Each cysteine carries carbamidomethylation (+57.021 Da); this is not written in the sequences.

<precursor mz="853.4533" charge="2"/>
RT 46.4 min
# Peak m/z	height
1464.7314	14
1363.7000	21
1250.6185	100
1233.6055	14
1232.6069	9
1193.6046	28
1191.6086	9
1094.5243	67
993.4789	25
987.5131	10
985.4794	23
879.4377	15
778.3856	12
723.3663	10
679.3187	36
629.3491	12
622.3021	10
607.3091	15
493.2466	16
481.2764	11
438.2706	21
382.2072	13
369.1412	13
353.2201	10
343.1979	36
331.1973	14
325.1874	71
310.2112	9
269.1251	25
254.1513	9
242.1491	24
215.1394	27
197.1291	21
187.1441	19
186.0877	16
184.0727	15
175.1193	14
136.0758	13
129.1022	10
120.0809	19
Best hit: GALTIGVTNTVGSSICR
Estimated confidence: almost certain, 99%
PTMs: only the fixed ones
Calculated monoisotopic mass: 1704.8829 Da
Precursor error: +5.4 ppm
Bond coverage: 11 of 16
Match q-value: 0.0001
Order not shown by the fragments: G1-L3, S13-C16
Annotation: y1 175.1193; y5 622.3021; y6 679.3187; y7 778.3856; y8 879.4377; y9 993.4789; y10 1094.5243; y11 1193.6046; y12 1250.6185; y13 1363.7000; y14 1464.7314; b3 242.1491; b4 343.1979; y12-H2O 1232.6069; y12-NH3 1233.6055; b4-H2O 325.1874; b5-H2O 438.2706; internal-LT-CO 187.1441; internal-LT-H2O 197.1291; internal-LT 215.1394

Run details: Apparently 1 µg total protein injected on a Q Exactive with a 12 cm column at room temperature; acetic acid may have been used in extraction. The peptides result from digestion with trypsin. The method of fragmentation was HCD.